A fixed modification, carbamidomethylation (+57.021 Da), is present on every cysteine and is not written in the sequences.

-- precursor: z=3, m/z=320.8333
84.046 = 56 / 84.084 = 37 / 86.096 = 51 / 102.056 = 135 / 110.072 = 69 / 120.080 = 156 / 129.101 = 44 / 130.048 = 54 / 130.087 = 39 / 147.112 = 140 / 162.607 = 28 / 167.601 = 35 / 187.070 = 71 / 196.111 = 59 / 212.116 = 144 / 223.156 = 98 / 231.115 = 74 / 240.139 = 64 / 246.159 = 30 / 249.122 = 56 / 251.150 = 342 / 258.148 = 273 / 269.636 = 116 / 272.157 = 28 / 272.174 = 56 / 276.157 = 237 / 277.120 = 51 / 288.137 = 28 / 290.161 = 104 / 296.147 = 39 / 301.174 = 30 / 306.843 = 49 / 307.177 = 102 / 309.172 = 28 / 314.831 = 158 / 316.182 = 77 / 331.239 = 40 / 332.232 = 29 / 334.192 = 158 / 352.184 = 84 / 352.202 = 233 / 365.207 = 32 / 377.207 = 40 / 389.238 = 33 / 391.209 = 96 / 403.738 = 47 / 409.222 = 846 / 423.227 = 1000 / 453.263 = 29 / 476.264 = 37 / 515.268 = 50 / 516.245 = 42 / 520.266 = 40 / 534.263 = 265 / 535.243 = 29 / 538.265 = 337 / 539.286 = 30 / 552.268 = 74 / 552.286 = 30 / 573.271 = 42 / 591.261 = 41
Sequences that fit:
1) HLTGEFEK 0.99
Error: +7.1 ppm; Bond coverage: 6 of 7; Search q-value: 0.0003; From protein: GTP-binding nuclear protein Ran (RAN, P62826); Protein positions: 30-37; Protein's organism: Homo sapiens; Order not shown by the fragments: H1-L2
What each peak is: {"imm E-H2O": 84.046, "imm L/I": 86.096, "imm E": 102.056, "imm H": 110.072, "imm F": 120.080, "y1-H2O": 129.101, "y1-NH3": 130.087, "y1": 147.112, "b3-H2O 2+": 167.601, "b4-H2O 2+": 196.111, "y3 2+": 212.116, "a2": 223.156, "b2": 251.150, "y2-H2O": 258.148, "b5 2+": 269.636, "y2": 276.157, "internal-EF": 277.120, "y5-H2O 2+": 296.147, "parent-H2O 3+": 314.831, "b3-H2O": 334.192, "b3": 352.202, "b4-H2O": 391.209, "b4": 409.222, "y3": 423.227, "y4-H2O": 534.263, "y4-NH3": 535.243, "b5": 538.265, "y4": 552.268}

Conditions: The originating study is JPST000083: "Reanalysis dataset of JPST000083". The sample material stems from Homo sapiens. Deep proteome profiling of a human induced pluripotent stem cell line by single-shot LC-MS/MS on a two-meter monolithic silica C18 capillary column without prefractionation. there are no experimental groups. Sample conditions: strain: 414C2 induced pluripotent stem cell line; material: cells. Enzymatic digestion was performed using trypsin. Tandem mass spectra were obtained on TripleTOF 5600.